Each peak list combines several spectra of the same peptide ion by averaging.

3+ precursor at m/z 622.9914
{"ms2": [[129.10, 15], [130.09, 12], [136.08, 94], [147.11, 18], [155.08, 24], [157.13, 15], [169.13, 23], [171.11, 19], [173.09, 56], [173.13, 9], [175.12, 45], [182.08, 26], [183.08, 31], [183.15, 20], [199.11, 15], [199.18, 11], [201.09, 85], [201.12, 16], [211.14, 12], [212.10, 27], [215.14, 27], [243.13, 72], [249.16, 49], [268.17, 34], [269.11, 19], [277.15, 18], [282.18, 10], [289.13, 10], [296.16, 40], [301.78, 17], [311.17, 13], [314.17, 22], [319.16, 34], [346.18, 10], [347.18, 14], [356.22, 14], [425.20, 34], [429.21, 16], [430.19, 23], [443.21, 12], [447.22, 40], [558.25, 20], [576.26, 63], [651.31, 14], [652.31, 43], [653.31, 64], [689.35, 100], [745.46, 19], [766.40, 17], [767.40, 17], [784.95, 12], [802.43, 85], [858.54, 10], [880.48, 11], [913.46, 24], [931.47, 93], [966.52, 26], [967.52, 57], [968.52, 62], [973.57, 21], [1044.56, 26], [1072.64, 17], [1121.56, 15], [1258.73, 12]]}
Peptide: ENTQEVHAIVPVPIASY - possible
Annotated peaks:
ion	m/z
Y immonium	136.08
y1	182.08
y2	269.11
b10	1121.56

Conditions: Sample from Escherichia coli. Fragmentation | HCD.